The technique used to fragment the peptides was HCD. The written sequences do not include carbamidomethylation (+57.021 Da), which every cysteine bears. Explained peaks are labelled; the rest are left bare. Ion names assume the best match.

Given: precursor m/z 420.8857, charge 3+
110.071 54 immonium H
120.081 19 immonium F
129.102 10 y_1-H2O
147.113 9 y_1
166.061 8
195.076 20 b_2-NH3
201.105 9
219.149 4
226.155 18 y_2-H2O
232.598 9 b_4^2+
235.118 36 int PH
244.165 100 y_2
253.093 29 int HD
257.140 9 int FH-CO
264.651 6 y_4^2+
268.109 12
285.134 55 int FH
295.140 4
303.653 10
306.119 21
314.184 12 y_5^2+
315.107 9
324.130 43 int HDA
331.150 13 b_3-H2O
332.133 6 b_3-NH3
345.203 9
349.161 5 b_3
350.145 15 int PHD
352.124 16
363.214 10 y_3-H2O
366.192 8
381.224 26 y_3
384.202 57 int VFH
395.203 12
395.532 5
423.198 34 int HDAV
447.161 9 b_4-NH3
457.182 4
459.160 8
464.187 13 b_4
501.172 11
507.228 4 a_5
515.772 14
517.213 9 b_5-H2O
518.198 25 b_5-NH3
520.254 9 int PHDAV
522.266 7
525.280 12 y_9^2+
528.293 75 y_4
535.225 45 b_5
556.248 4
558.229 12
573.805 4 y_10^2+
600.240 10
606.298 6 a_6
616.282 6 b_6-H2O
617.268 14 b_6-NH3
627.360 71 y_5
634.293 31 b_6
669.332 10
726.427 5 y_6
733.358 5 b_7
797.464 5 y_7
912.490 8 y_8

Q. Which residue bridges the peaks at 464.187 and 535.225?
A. The residue mass of alanine (A) is 71.037, which matches the gap of 71.038.

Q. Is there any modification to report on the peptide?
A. No reportable modification.

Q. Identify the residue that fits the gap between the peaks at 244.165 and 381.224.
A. The step is 137.059; histidine (H) has residue mass 137.059 and matches it.

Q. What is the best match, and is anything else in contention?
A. NPHDAVVFHPK, probability 99%